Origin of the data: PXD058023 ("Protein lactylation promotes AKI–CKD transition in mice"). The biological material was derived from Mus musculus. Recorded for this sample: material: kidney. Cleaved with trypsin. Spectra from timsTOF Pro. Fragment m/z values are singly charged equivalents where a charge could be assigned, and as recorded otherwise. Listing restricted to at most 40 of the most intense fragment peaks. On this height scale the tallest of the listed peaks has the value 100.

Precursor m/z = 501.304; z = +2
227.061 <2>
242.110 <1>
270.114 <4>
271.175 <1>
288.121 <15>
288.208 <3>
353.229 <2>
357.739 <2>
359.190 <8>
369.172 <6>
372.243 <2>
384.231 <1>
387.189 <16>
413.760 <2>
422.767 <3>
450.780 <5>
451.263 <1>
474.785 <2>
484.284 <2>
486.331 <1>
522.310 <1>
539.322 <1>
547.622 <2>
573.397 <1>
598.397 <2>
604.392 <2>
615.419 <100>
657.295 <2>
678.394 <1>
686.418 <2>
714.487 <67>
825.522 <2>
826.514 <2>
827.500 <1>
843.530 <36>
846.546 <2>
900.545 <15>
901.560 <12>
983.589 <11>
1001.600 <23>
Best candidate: TGEVIK[+86.0368]LR
ID confidence: very likely
Other contenders: none close
Modified residues: hydroxyisobutyrylation on K6; Intensity explained: 81%; Bond coverage: 6 of 7; Species: Mus musculus; Precursor neutral mass: 1000.593 Da
Ions assigned: {"271.175": "y2-NH3", "288.121": "b3", "288.208": "y2", "369.172": "b4-H2O", "387.189": "b4", "413.760": "y6-NH3 2+", "450.780": "y7 2+", "598.397": "y4-NH3", "615.419": "y4", "714.487": "y5", "825.522": "y6-H2O", "826.514": "y6-NH3", "827.500": "b7", "843.530": "y6", "900.545": "y7", "1001.600": "precursor"}